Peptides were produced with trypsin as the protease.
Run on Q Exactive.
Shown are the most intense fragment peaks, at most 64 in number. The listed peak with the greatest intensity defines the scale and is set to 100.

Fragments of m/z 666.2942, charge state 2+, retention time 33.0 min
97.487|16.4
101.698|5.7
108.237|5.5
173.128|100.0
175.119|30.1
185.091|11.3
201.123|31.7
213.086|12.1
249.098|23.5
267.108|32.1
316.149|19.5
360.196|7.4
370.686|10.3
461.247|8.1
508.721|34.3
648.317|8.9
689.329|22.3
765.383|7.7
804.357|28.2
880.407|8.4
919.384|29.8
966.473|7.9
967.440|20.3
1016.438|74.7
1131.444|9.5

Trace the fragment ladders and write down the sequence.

Precursor m/z 666.2942, charge 2+, neutral mass 1330.574 Da.

The y ladder begins at 19.018 (water plus a proton) and is read from the C-terminus:
y1 175.119: +156.101 = R
y3 360.196: +185.077 = a gap that fits A + N, or G + Q (order open)
y4 461.247: +101.051 = T
y6 689.329: +228.082 = a gap that fits M + P, or N + N (order open)
y7 804.357: +115.028 = D
y8 919.384: +115.027 = a gap consistent with D
y9 1016.438: +97.054 = P
From the last y ion to the whole peptide (MH+): 315.14 = an unread stretch

b ladder (N-terminus first), start = proton (1.007):
b2 201.123: +200.116 = a gap that fits L/I + S, or T + V (order open)
b3 316.149: +115.026 = D

Putting the steps together: <gap 200.116>DP<gap 115.027>D<gap 228.082>T<gap 185.077>R. This is not a full sequence.

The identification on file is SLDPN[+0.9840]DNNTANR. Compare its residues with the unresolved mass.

200.116: SL, 200.116 by calculation
115.027: N[+0.9840], 115.027 by calculation
228.082: NN, 228.086 by calculation
185.077: AN, 185.080 by calculation
The whole peptide comes to 1330.575 Da, against 1330.574 measured.

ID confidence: confident, 99%
Annotated peaks: a2 (173.13) | y9 (1016.44) | y9^2 (508.72) | b2 (201.12) | y1 (175.12) | y8 (919.38) | y7 (804.36) | y6 (689.33) | b3 (316.15) | internal DP (213.09) | internal DP-28 (185.09) | y4 (461.25) | y3 (360.20)